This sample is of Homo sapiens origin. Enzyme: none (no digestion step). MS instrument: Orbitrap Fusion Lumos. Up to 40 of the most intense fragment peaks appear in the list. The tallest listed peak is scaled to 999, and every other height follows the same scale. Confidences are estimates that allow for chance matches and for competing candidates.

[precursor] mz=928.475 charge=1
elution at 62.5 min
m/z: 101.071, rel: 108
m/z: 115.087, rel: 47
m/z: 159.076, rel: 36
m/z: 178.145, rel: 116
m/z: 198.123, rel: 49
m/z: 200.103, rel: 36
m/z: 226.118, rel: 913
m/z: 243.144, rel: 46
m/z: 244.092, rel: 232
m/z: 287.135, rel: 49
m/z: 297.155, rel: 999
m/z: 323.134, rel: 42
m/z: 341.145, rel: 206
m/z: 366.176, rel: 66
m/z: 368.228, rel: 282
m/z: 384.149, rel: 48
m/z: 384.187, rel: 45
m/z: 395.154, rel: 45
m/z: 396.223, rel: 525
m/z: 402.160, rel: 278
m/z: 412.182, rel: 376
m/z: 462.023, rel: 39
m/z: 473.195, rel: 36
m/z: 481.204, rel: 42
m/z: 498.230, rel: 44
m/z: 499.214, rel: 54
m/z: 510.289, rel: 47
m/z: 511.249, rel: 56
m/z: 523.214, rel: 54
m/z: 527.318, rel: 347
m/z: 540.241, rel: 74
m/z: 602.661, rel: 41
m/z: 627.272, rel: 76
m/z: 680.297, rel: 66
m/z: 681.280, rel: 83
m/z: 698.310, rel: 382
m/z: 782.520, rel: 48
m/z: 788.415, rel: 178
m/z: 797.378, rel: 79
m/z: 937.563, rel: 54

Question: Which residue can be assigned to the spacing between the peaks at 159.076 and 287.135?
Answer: The gap amounts to 128.059; the matching residue is glutamine (Q) at residue mass 128.059.

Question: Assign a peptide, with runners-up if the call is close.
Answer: SAQDPQAVL (confident)

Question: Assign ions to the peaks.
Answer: y5 (527.318), b2 (159.076), b3 (287.135), b4 (402.160), b5 (499.214), b6 (627.272), b7 (698.310), b8 (797.378), y5-NH3 (510.289), b4-H2O (384.149), b5-H2O (481.204), b7-H2O (680.297), b7-NH3 (681.280), internal PQA (297.155), internal QDP (341.145), internal PQAV (396.223), internal AQDP (412.182), immonium Q (101.071)